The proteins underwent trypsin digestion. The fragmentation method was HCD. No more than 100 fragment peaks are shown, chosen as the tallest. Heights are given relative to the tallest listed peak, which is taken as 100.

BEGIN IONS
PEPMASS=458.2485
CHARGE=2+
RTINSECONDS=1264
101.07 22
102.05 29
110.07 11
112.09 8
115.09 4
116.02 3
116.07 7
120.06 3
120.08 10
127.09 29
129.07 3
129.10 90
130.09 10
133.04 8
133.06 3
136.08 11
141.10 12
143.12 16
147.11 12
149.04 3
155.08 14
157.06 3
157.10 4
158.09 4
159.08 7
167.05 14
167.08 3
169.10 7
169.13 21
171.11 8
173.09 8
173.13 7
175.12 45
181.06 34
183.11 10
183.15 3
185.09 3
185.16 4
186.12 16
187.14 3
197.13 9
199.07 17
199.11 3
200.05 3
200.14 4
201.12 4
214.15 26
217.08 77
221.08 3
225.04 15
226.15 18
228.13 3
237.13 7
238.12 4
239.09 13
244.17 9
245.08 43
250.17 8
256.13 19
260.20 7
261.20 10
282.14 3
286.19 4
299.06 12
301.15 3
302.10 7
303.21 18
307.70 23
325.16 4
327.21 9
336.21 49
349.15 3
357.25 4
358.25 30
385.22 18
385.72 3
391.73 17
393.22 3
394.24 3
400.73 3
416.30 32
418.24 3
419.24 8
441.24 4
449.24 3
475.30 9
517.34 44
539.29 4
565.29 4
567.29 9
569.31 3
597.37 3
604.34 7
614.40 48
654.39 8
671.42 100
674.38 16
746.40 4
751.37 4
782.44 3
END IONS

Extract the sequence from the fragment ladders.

At charge 2+, a precursor m/z of 458.2485 gives a neutral mass of 914.482 Da.

y ladder as read from the C-terminus, with water plus a proton (19.018) as the base:
y1 175.12: +156.10 = R
y2 303.21: +128.09 = K
y3 416.30: +113.09 = L/I
y4 517.34: +101.04 = T
y5 614.40: +97.06 = P
y6 671.42: +57.02 = G
End of the y ladder to MH+: 244.07 = a gap consistent with D + E, or M(+15.99) + P

The b series is read from the N-terminus and starts from a proton (1.007):
b2 245.08: +244.07 = a gap consistent with D + E, or M(+15.99) + P
b3 302.10: +57.02 = G

These singly charged ions give only part of the sequence: {244.07}GPTLKR. Mass does not tell L from I, so L stands for either.

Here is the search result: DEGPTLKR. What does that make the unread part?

244.07 Da is DE, whose residues add up to 244.070.
The whole peptide comes to 914.482 Da, against 914.482 measured.

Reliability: near certain, 99%
Matched peaks: {"175.12": "y1", "303.21": "y2", "416.30": "y3", "517.34": "y4", "614.40": "y5", "307.70": "y5++", "671.42": "y6", "336.21": "y6++", "400.73": "y7++", "245.08": "b2", "302.10": "b3", "158.09": "y1-NH3", "286.19": "y2-NH3", "250.17": "y4-H2O++", "597.37": "y5-NH3", "654.39": "y6-NH3", "327.21": "y6-H2O++", "782.44": "y7-H2O", "391.73": "y7-H2O++", "217.08": "a2", "449.24": "parent-H2O++", "127.09": "internal GP-CO", "155.08": "internal GP", "171.11": "internal PT-CO", "199.11": "internal PT", "238.12": "internal GPT-H2O", "256.13": "internal GPT", "102.05": "immonium E", "112.09": "immonium R-NH3"}